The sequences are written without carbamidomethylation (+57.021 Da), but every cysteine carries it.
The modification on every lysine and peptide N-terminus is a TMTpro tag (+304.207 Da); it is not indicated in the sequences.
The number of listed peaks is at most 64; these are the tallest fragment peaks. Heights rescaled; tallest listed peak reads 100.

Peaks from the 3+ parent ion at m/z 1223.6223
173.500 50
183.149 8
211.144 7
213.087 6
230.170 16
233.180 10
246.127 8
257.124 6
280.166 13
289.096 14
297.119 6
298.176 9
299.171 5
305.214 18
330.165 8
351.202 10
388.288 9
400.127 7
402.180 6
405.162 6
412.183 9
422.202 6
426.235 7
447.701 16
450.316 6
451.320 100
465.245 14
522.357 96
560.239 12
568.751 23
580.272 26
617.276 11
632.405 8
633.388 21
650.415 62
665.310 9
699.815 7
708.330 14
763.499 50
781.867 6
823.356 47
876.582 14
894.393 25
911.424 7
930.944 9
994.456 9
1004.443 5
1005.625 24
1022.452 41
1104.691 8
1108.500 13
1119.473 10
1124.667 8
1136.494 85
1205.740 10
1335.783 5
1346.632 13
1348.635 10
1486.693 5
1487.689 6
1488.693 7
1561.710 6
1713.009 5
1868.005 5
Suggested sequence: CDQDAQNPLSAGLQGACLMETVELLQAK (confidence 0.99)
Molecular formula: C142[13C]14H260N38[15N]4O52S3
Mass error: -1.5 ppm
Matched intensity: 75%
Bonds covered: 17 of 27
From protein: Dynactin subunit 2 (Dctn2, Q6AYH5)
Taxon: Rattus norvegicus
Peak labels: int. PL-CO (183.149); int. PL (211.144); int. QGA (257.124); int. PLS-H2O (280.166); int. GAC (289.096); int. PLS (298.176); int. GLQ (299.171); tag ion (305.214); int. ETV (330.165); int. GACL (402.180); int. CLM (405.162); int. PLSAG (426.235); y(1) (451.320); b(1) (465.245); y(2) (522.357); b(2) (580.272); y(3)-H2O (632.405); y(3)-NH3 (633.388); y(3) (650.415); b(3) (708.330); y(4) (763.499); b(4) (823.356); y(5) (876.582); b(5) (894.393); a(6) (994.456); b(6)-H2O (1004.443); y(6) (1005.625); b(6) (1022.452); y(7) (1104.691); a(7) (1108.500); b(7)-NH3 (1119.473); b(7) (1136.494); y(8) (1205.740); b(9) (1346.632); b(11)-H2O (1486.693); b(11)-H2O M+1 (1487.689); b(11)-H2O M+2 (1488.693); b(12) (1561.710)

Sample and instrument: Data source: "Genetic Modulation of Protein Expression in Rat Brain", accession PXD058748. Sample from Rattus norvegicus. Sample details: material: whole brain. The protease used was trypsin. Spectra from Orbitrap Fusion, fragmentation method HCD.